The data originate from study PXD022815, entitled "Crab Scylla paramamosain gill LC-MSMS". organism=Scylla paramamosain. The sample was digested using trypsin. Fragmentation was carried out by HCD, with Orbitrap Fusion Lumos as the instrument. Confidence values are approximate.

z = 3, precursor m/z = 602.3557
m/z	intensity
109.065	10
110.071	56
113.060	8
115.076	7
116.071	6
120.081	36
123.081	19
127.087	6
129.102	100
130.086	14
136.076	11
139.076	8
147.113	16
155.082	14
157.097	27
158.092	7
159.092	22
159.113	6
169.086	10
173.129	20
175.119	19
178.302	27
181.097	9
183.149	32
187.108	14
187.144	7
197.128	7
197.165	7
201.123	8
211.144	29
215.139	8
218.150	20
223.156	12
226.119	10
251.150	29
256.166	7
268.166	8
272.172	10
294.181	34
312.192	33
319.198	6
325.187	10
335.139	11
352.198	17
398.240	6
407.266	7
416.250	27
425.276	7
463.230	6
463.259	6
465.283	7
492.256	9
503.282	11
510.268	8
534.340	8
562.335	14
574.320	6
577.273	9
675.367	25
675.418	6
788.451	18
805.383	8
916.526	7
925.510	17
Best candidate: GVVSLPLTIHLTASPTAK
Certainty: almost certain
Monoisotopic mass: 1804.0458 Da
Precursor mass error: -0.3 ppm
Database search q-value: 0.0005
Taxon: Scylla paramamosain
Measured neutral mass: 1804.045 Da
Order not fixed by the main ion series: G1-V2, S4-I9
Explained peaks:
immonium H 110.07
a2+ 129.10
y1-NH3+ 130.09
y1+ 147.11
b2+ 157.10
y2-NH3+ 201.12
y2+ 218.15
b3+ 256.17
int(PLT-H2O) 294.18
int(PLT) 312.19
y3+ 319.20
b4-H2O+ 325.19
int(TIH) 352.20
y4-H2O+ 398.24
y4+ 416.25
int(LPLT) 425.28
y9++ 463.26
int(LTIH) 465.28
y5+ 503.28
int(PLTIH) 562.34
y6+ 574.32
y7+ 675.37
int(PLTIHL) 675.42
y8+ 788.45
y9+ 925.51